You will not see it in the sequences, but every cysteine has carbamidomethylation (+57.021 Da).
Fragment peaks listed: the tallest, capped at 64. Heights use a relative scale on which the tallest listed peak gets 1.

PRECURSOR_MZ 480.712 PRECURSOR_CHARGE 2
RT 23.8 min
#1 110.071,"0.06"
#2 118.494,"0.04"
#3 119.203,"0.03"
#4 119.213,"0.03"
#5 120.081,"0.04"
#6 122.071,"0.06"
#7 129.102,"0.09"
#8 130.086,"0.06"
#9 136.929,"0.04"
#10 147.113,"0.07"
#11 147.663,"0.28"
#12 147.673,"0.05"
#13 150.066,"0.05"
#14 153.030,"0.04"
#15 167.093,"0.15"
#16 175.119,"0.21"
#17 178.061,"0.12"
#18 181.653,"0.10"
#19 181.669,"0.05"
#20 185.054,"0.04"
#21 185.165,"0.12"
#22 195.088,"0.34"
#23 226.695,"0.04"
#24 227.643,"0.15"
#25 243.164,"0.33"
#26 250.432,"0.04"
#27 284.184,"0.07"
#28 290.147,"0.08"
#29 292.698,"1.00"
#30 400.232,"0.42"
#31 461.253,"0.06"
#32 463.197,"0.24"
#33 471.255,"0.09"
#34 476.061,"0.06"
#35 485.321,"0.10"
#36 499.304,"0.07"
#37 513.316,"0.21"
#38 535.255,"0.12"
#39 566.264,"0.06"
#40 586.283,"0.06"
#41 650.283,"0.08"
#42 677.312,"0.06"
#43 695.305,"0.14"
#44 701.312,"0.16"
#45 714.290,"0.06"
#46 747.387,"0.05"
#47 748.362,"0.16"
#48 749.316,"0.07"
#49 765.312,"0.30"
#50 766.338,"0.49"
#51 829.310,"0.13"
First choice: GHAEFEDR
Confidence: near certain
Other possibilities: none close
Elemental formula: C40H57N13O15
Theoretical neutral mass: 959.4097 Da
Share of listed intensity explained: 23%
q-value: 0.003
Order taken from the database: G1-H2, F5-E6
Ion assignments:
| m/z | ion |
|---|---|
| 766.338 | y6 |
| 195.088 | b2 |
| 175.119 | y1 |
| 167.093 | a2 |
| 695.305 | y5 |
| 290.147 | y2 |
| 749.316 | y6-NH3 |
| 566.264 | y4 |
| 110.071 | Imm-H |
| 120.081 | Imm-F |

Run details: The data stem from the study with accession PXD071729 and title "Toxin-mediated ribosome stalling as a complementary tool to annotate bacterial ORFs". Sample: Mycobacterium tuberculosis H37Rv. Digestion: trypsin. For these measurements the instrument was Orbitrap Eclipse.